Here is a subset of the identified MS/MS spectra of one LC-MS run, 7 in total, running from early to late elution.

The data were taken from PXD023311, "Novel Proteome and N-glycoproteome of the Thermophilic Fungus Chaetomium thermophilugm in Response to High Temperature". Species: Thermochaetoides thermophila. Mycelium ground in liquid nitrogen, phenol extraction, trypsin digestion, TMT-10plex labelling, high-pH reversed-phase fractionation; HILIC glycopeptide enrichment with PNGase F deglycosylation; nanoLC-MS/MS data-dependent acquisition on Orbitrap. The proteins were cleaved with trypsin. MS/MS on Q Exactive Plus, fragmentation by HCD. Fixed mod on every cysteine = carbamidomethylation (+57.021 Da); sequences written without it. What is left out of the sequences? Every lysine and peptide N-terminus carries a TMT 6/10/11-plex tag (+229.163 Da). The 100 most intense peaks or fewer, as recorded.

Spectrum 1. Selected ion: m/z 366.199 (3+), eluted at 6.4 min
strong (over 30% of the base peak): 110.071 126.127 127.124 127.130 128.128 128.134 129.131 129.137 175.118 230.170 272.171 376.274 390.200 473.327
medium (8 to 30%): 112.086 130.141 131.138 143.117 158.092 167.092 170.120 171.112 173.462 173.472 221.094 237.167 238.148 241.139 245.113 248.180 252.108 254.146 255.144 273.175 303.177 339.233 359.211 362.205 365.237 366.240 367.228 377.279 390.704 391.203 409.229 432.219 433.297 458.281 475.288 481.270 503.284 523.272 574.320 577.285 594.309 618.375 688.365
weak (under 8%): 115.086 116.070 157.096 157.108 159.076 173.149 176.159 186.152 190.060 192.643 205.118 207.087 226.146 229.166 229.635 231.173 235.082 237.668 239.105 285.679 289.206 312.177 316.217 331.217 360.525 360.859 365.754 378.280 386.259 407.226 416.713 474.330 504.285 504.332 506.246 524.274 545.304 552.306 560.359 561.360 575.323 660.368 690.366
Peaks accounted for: 175.118: y1 | 272.171: y2 | 409.229: y3 | 205.118: y3^2 | 523.272: y4 | 594.309: y5 | 390.200: b1 | 503.284: b2 | 574.320: b3 | 688.365: b4 | 157.108: y1-H2O | 158.092: y1-NH3 | 255.144: y2-NH3 | 506.246: y4-NH3 | 577.285: y5-NH3 | 690.366: y6-NH3 | 362.205: a1 | 475.288: a2 | 660.368: a4 | 360.525: prec-NH3^3 | 252.108: internal NH | 110.071: immonium H | 112.086: immonium R-NH3 | 230.170: tag ion | 126.127: tag reporter | 127.124: tag reporter | 127.130: tag reporter | 128.128: tag reporter | 128.134: tag reporter | 129.131: tag reporter | 129.137: tag reporter | 130.141: tag reporter | 131.138: tag reporter | 231.173: tag ion M+1 | 273.175: y2 M+1 | 360.859: prec-NH3^3 M+1 | 391.203: b1 M+1 | 504.285: b2 M+1 | 524.274: y4 M+1 | 575.323: b3 M+1
Putative IDs: {"CIANHPR": "high, 99%"}
Modifications: only the fixed ones; Explained intensity: 60%; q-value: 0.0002

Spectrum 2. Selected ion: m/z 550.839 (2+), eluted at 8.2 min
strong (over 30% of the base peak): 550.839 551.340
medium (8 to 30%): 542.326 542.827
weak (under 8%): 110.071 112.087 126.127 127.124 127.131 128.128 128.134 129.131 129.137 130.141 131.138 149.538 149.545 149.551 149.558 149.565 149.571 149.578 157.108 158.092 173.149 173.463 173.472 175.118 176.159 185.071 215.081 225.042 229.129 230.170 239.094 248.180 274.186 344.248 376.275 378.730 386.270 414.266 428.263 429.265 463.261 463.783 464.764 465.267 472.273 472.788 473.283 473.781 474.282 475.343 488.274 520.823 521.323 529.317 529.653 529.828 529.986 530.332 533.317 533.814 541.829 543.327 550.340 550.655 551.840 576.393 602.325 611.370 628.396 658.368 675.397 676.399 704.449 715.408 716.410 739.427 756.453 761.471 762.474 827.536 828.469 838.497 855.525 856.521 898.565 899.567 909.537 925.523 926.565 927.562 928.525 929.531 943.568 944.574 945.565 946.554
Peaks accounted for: 175.118: y1 | 473.283: y4 | 602.325: y5 | 715.408: y6 | 386.270: b1 | 628.396: b3 | 756.453: b4 | 378.730: b4^2 | 855.525: b5 | 428.263: b5^2 | 926.565: b6 | 463.783: b6^2 | 157.108: y1-H2O | 158.092: y1-NH3 | 229.129: y2-NH3 | 611.370: b3-NH3 | 739.427: b4-NH3 | 838.497: b5-NH3 | 909.537: b6-NH3 | 898.565: a6 | 541.829: prec-H2O^2 | 542.326: prec-NH3^2 | 550.839: prec^2 | 112.087: immonium R-NH3 | 230.170: tag ion | 126.127: tag reporter | 127.124: tag reporter | 127.131: tag reporter | 128.128: tag reporter | 128.134: tag reporter | 129.131: tag reporter | 129.137: tag reporter | 130.141: tag reporter | 131.138: tag reporter | 474.282: y4 M+1 | 542.827: prec-NH3^2 M+1 | 543.327: prec-NH3^2 M+2 | 551.340: prec^2 M+1 | 551.840: prec^2 M+2 | 716.410: y6 M+1 | 856.521: b5 M+1 | 899.567: a6 M+1 | 927.562: b6 M+1
Putative IDs: {"RLEQVAR": "high, 98%"}
Modifications: only the fixed ones; Explained intensity: 80%; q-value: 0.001

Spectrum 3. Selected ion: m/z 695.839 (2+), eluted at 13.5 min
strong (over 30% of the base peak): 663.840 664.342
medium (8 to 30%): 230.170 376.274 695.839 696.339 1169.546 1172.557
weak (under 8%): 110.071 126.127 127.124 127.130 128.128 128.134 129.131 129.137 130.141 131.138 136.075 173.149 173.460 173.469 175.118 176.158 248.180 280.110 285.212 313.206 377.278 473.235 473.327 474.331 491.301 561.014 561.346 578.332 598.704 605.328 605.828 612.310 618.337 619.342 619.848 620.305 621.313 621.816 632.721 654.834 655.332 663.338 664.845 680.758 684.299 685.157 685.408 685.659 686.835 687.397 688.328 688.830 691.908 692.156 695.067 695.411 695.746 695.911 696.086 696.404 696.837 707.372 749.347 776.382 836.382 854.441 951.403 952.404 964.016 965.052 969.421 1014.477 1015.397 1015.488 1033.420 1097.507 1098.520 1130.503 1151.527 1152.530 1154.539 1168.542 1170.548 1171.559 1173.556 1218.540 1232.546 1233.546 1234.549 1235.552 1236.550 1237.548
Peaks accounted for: 376.274: y1 | 491.301: y2 | 578.332: y3 | 707.372: y4 | 854.441: y5 | 1014.477: y6 | 684.299: b3 | 1015.397: b6 | 473.235: b2-CH4SO | 620.305: b3-CH4SO | 749.347: b4-CH4SO | 836.382: b5-CH4SO | 951.403: b6-CH4SO | 663.840: prec-CH4SO^2 | 686.835: prec-H2O^2 | 695.839: prec^2 | 230.170: tag ion | 126.127: tag reporter | 127.124: tag reporter | 127.130: tag reporter | 128.128: tag reporter | 128.134: tag reporter | 129.131: tag reporter | 129.137: tag reporter | 130.141: tag reporter | 131.138: tag reporter | 377.278: y1 M+1 | 664.342: prec-CH4SO^2 M+1 | 664.845: prec-CH4SO^2 M+2 | 696.339: prec^2 M+1 | 696.837: prec^2 M+2 | 952.404: b6-CH4SO M+1 | 1015.488: y6 M+1
Putative IDs: {"M(+15.99)CFESDK": "fairly high, 90%"}
Modifications: oxidation on M1; Explained intensity: 69%; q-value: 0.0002

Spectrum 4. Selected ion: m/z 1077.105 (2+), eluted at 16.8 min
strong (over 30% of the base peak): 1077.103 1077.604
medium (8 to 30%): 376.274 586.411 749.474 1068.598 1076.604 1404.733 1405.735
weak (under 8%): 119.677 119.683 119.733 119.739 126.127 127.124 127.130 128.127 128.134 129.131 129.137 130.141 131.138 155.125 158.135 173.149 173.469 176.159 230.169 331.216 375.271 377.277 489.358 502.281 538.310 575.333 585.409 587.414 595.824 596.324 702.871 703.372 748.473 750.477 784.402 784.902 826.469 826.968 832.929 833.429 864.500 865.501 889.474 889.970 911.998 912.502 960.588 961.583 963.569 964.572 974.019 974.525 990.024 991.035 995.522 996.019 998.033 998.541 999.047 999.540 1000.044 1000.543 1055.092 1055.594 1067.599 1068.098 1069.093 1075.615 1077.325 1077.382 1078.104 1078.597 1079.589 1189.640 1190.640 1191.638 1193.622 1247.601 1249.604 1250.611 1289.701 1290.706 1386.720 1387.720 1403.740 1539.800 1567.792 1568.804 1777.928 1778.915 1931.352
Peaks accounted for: 376.274: y1 | 489.358: y2 | 586.411: y3 | 749.474: y4 | 864.500: y5 | 963.569: y6 | 1193.622: y8 | 826.469: y10^2 | 911.998: y12^2 | 331.216: b1 | 502.281: b3 | 960.588: b5 | 538.310: b6^2 | 1190.640: b7 | 595.824: b7^2 | 1289.701: b8 | 1404.733: b9 | 702.871: b9^2 | 1567.792: b10 | 784.402: b10^2 | 832.929: b11^2 | 1777.928: b12 | 889.474: b12^2 | 1386.720: b9-H2O | 1539.800: a10 | 1068.098: prec-H2O^2 | 1077.103: prec^2 | 230.169: tag ion | 126.127: tag reporter | 127.124: tag reporter | 127.130: tag reporter | 128.127: tag reporter | 128.134: tag reporter | 129.131: tag reporter | 129.137: tag reporter | 130.141: tag reporter | 131.138: tag reporter | 377.277: y1 M+1 | 587.414: y3 M+1 | 596.324: b7^2 M+1 | 703.372: b9^2 M+1 | 750.477: y4 M+1 | 784.902: b10^2 M+1 | 826.968: y10^2 M+1 | 833.429: b11^2 M+1 | 865.501: y5 M+1 | 889.970: b12^2 M+1 | 912.502: y12^2 M+1 | 961.583: b5 M+1 | 964.572: y6 M+1 | 1068.598: prec-H2O^2 M+1 | 1069.093: prec-H2O^2 M+2 | 1077.604: prec^2 M+1 | 1078.104: prec^2 M+2 | 1078.597: prec^2 M+3 | 1191.638: b7 M+1 | 1290.706: b8 M+1 | 1387.720: b9-H2O M+1 | 1405.735: b9 M+1 | 1568.804: b10 M+1
Putative IDs: {"TGNTKDDVDYPIK": "high, 99%"}
Modifications: only the fixed ones; Explained intensity: 87%; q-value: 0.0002

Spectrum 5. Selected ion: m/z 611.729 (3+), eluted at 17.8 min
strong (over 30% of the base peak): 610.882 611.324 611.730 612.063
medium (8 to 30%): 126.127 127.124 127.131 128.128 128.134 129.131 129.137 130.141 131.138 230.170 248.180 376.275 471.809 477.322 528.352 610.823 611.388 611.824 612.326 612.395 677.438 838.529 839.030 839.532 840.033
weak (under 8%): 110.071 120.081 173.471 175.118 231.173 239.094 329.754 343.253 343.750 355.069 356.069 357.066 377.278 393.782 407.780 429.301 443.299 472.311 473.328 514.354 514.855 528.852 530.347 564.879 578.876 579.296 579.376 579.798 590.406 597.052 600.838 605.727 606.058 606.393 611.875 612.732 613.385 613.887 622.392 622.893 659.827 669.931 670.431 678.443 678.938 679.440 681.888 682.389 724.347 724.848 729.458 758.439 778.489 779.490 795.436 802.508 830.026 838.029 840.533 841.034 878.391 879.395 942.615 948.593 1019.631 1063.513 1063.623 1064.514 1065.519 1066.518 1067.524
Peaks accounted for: 376.275: y1 | 477.322: y2 | 590.406: y3 | 677.438: y4 | 778.489: y5 | 948.593: y7 | 1019.631: y8 | 343.750: b2^2 | 407.780: b3^2 | 443.299: b4^2 | 942.615: b5 | 471.809: b5^2 | 528.352: b6^2 | 578.876: b7^2 | 622.392: b8^2 | 729.458: b10^2 | 613.385: b8-H2O^2 | 669.931: b9-H2O^2 | 605.727: prec-H2O^3 | 611.730: prec^3 | 230.170: tag ion | 126.127: tag reporter | 127.124: tag reporter | 127.131: tag reporter | 128.128: tag reporter | 128.134: tag reporter | 129.131: tag reporter | 129.137: tag reporter | 130.141: tag reporter | 131.138: tag reporter | 231.173: tag ion M+1 | 377.278: y1 M+1 | 472.311: b5^2 M+1 | 528.852: b6^2 M+1 | 579.376: b7^2 M+1 | 606.058: prec-H2O^3 M+1 | 606.393: prec-H2O^3 M+2 | 612.063: prec^3 M+1 | 612.395: prec^3 M+2 | 612.732: prec^3 M+3 | 613.887: b8-H2O^2 M+1 | 622.893: b8^2 M+1 | 670.431: b9-H2O^2 M+1 | 678.443: y4 M+1 | 679.440: y4 M+2 | 779.490: y5 M+1
Putative IDs: {"KVQAGLTSITK": "high, 99%"}
Modifications: only the fixed ones; Explained intensity: 57%; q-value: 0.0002

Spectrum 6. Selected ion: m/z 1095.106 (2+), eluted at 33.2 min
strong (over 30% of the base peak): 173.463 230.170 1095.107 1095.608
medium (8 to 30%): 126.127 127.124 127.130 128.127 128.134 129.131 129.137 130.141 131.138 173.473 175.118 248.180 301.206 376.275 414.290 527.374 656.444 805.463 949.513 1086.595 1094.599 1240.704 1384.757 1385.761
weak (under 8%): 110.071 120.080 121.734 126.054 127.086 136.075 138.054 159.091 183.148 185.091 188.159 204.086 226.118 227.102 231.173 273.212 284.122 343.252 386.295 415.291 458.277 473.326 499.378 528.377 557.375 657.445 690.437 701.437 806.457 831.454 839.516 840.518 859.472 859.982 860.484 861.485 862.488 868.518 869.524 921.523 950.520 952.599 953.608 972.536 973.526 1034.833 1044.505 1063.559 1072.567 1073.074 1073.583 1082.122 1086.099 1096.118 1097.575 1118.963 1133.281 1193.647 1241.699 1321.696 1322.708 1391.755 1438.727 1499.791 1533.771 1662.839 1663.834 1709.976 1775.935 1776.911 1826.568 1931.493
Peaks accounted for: 175.118: y1 | 557.375: y5 | 656.444: y6 | 868.518: y8 | 1240.704: y11 | 1384.757: y13 | 1499.791: y14 | 1662.839: y15 | 1775.935: y16 | 301.206: b1 | 414.290: b2 | 527.374: b3 | 690.437: b4 | 805.463: b5 | 862.488: b6 | 949.513: b7 | 1193.647: b9 | 1321.696: b10 | 1533.771: b12 | 273.212: a1 | 386.295: a2 | 499.378: a3 | 921.523: a7 | 1086.099: prec-H2O^2 | 1086.595: prec-NH3^2 | 1095.107: prec^2 | 185.091: internal SP | 226.118: internal QP | 120.080: immonium F | 136.075: immonium Y | 230.170: tag ion | 126.127: tag reporter | 127.124: tag reporter | 127.130: tag reporter | 128.127: tag reporter | 128.134: tag reporter | 129.131: tag reporter | 129.137: tag reporter | 130.141: tag reporter | 131.138: tag reporter | 231.173: tag ion M+1 | 415.291: b2 M+1 | 528.377: b3 M+1 | 657.445: y6 M+1 | 869.524: y8 M+1 | 950.520: b7 M+1 | 1095.608: prec^2 M+1 | 1096.118: prec^2 M+2 | 1241.699: y11 M+1 | 1322.708: b10 M+1 | 1385.761: y13 M+1 | 1663.834: y15 M+1
Putative IDs: {"AILYDGSPFQPDVGILVR": "high, 99%"}
Modifications: only the fixed ones; Explained intensity: 72%; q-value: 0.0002

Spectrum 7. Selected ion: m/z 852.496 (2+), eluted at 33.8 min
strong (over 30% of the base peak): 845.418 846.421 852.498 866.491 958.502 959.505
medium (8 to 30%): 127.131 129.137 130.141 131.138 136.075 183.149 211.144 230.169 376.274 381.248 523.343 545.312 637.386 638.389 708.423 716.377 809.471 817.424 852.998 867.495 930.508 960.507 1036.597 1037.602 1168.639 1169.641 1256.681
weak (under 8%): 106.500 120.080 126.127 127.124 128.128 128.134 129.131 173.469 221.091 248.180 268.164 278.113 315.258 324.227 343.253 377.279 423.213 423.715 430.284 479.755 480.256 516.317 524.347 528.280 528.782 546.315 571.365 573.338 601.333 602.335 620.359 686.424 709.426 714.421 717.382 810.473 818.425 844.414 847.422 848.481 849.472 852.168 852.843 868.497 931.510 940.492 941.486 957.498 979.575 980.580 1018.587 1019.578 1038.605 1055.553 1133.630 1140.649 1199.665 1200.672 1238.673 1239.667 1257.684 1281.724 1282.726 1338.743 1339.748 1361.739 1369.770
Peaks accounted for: 1133.630: y10 | 1361.739: y12 | 343.253: b1 | 571.365: b3 | 817.424: y7-NH3 | 930.508: y8-NH3 | 315.258: a1 | 852.498: prec^2 | 120.080: immonium F | 230.169: tag ion | 126.127: tag reporter | 127.124: tag reporter | 127.131: tag reporter | 128.128: tag reporter | 128.134: tag reporter | 129.131: tag reporter | 129.137: tag reporter | 130.141: tag reporter | 131.138: tag reporter | 818.425: y7-NH3 M+1 | 852.998: prec^2 M+1 | 931.510: y8-NH3 M+1
Putative IDs: {"LIDVSLAQEAIFR": "fairly high, 90%"}
Modifications: only the fixed ones; Explained intensity: 21%; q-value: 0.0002